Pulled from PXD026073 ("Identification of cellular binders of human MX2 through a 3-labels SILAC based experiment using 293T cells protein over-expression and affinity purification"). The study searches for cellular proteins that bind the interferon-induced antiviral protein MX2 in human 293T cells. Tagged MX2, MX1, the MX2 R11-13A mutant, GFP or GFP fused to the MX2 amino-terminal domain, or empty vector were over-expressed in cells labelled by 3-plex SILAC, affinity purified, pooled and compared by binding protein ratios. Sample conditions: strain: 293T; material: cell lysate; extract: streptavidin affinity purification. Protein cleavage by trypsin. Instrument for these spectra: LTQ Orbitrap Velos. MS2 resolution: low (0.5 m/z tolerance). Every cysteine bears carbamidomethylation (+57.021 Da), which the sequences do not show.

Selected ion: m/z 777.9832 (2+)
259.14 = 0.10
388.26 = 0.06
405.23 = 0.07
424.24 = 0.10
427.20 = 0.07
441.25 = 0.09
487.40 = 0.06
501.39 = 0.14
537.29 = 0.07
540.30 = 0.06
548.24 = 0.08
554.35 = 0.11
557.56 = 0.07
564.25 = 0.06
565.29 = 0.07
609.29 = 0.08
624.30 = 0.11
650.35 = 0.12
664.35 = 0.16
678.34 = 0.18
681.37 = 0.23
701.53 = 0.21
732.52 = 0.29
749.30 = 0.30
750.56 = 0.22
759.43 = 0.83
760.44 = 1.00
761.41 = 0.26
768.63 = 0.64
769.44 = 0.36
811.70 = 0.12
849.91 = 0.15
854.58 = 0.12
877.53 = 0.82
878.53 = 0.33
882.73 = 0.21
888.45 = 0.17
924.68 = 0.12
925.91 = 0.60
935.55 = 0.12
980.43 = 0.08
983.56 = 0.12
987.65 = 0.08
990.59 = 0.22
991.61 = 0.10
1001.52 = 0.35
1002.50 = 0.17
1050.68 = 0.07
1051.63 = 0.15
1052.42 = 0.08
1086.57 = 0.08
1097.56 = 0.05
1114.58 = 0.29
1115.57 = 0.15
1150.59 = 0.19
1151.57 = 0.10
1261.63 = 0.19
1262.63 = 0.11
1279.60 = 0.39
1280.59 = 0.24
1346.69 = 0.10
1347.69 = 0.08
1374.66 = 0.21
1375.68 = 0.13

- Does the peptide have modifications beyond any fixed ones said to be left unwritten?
  Yes. What should be reported: a heavy SILAC label on R2 and a heavy SILAC label on R12.

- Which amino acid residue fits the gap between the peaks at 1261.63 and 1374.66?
  gap=113.03; residue=leucine or isoleucine (L/I); residue mass=113.08

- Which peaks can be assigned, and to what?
  y3+ +FLR[Label:13C(6)]: 441.25
y4+ +I: 554.35
y7+ +PLI: 877.53
y8+ +L: 990.59
y9+ +C: 1150.59
y10+ +E: 1279.60
b3+ +LR[Label:13C(6)]E: 405.23
b4+ +C: 565.29
b5+ +L: 678.34
b7+ +PL: 888.45
b8+ +I: 1001.52
b8++: 501.39
b9+ +I: 1114.58
b10+ +F: 1261.63
b11+ +L: 1374.66
y3-NH3+: 424.24
b2-NH3+: 259.14
b4-NH3+: 548.24
b8-H2O+: 983.56
b9-NH3+: 1097.56
a9+: 1086.57
y5-NH3+ or a5+: 650.35
precursor-H2O++: 768.63
y7+ isotope: 878.53
y8+ isotope: 991.61
b8+ isotope: 1002.50
b9+ isotope: 1115.57
y9+ isotope: 1151.57
y10+ isotope: 1280.59
b11+ isotope: 1375.68

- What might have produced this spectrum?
  LR[Label:13C(6)]ECLPLIIFLR[Label:13C(6)] (confidence 0.99)